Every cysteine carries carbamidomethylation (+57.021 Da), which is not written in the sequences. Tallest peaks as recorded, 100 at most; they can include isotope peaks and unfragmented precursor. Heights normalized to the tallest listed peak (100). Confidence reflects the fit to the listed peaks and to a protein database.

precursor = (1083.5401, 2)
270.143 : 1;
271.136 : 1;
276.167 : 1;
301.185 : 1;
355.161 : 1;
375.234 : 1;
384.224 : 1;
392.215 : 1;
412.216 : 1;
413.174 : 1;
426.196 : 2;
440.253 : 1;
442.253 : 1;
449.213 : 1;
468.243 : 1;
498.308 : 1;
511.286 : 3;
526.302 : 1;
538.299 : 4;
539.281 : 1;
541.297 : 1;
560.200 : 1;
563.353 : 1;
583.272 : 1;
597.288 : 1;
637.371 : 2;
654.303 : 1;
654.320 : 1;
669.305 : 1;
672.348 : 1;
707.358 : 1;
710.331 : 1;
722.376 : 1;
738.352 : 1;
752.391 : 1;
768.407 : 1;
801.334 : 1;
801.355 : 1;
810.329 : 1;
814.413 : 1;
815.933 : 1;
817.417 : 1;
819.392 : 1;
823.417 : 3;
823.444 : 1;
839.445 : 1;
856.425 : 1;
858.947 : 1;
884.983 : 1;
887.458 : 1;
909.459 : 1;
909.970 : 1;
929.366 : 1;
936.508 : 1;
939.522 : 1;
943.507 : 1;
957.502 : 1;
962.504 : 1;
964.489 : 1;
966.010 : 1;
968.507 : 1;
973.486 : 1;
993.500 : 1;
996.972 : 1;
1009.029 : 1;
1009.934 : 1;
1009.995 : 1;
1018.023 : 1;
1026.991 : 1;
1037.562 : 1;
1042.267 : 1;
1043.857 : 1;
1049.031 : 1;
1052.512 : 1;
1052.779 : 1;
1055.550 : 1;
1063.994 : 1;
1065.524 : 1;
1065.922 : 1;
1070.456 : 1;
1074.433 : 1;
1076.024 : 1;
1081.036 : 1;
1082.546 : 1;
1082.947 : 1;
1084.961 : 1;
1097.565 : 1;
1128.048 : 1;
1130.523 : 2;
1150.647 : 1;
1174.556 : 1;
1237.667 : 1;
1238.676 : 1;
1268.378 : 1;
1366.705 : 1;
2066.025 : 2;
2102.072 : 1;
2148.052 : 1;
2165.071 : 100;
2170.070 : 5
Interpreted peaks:
276.167: y2 +TR
375.234: y3 +V
538.299: y4 +Y
637.371: y5 +V
752.391: y6 +D
823.417: y7 +A
936.508: y8 +L
1037.562: y9 +T
1150.647: y10 +L
1237.667: y11 +S
814.413: y14²⁺ +DM[Oxidation]Q
355.161: b4
426.196: b5 +A
539.281: b6 +I
654.303: b7 +D
801.334: b8 +M[Oxidation]
1065.524: b11-CH4SO
511.286: a6
1238.676: y11 M+1
Best candidate: APADAIDM[Oxidation]QSLTLADVYVTR
Confidence: very likely
Not ruled out: nothing close
Modified residues: oxidation on M8
Formula: C93H152N24O33S
Calculated monoisotopic mass: 2165.0674 Da
Precursor error: -0.8 ppm
Cleavages seen: 15 of 19
Protein match: ABC transporter, periplasmic component (CCNA_02275, A0A0H3C9E9)
Residues: 127-146
Order not shown by the fragments: A1-D4, T19-R20

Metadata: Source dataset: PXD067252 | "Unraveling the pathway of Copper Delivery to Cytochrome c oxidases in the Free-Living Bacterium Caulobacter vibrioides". The sample originates from Caulobacter vibrioides NA1000. Sample details: strain: NA1000; material: whole cells. Peptides were produced with trypsin as the protease. Instrument of acquisition: timsTOF Pro.